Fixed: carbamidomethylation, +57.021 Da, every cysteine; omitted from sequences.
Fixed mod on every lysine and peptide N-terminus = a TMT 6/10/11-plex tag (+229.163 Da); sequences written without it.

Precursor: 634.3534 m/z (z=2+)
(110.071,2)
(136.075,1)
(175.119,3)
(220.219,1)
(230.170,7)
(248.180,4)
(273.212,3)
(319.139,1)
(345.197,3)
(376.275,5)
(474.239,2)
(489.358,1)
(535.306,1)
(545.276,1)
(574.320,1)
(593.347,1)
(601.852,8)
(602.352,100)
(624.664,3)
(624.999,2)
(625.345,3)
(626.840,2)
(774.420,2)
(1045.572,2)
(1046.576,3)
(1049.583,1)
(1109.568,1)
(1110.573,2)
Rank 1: DEASM[Oxidation]IK (confidence 90%)
Formula: C48[13C]8H96N10[15N]2O18S | Precursor mass error: +2.1 ppm | Bond coverage: 5 of 6 | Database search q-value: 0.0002 | Protein's organism: Oceanidesulfovibrio marinus | Neutral mass: 1266.692 Da | Stretches of unproven order: S4-M5
Identified fragments: 376.275 is y1 +K, 489.358 is y2 +I, 345.197 is b1 +D, 474.239 is b2 +E, 545.276 is b3 +A, 602.352 is precursor-CH4SO²⁺, 625.345 is precursor-H2O²⁺, 230.170 is cleaved tag

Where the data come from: Derived from Oceanidesulfovibrio marinus. Recorded for this sample: run type: fraction series; strain: CS1; material: cells. Proteolysis was carried out with trypsin. Instrument and fragmentation method: Q Exactive Plus, HCD.